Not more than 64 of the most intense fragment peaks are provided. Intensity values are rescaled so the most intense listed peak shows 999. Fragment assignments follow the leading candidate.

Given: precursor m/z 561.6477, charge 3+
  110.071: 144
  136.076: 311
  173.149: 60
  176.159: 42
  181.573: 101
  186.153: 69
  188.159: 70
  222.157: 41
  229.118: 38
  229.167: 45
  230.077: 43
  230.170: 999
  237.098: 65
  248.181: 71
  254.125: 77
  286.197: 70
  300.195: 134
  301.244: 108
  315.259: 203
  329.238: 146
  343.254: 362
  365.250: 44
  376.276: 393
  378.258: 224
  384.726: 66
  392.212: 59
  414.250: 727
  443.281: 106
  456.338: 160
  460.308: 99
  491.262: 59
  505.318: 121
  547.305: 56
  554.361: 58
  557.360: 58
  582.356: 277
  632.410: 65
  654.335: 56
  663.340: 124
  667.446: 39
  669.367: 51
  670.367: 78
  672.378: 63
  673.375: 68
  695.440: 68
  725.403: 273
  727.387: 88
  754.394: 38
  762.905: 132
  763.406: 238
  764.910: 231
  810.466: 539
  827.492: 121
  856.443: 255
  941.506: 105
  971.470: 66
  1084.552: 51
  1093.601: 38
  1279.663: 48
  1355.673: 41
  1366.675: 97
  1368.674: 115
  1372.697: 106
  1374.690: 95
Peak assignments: 376.28 y1 | 505.32 y2 | 725.40 y4 | 856.44 y5 | 971.47 y6 | 1084.55 y7 | 329.24 b1 | 443.28 b2 | 300.20 b3²⁺ | 827.49 b5 | 414.25 b5²⁺ | 654.34 b9²⁺ | 582.36 b3-NH3 | 695.44 b4-NH3 | 810.47 b5-NH3 | 941.51 b6-NH3 | 301.24 a1 | 229.12 internal-LD | 136.08 imm(Y) | 230.17 cleaved tag
Likeliest peptide: (tmt)-VNRLDMYGEK(tmt) (confident, 99%)
Mods: a TMT 6/10/11-plex tag on the N-terminus and a TMT 6/10/11-plex tag on K10 | Formula: C68[13C]8H125N17[15N]2O21S | Share of listed intensity explained: 54% | Cleavages seen: 8 of 9 | Order taken from the database: Y7-G8

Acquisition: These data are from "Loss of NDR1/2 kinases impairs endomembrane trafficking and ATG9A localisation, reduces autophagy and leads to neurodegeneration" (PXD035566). Origin (species): Mus musculus. Proteolysis was carried out with trypsin. Spectra were recorded on Orbitrap Eclipse using HCD fragmentation.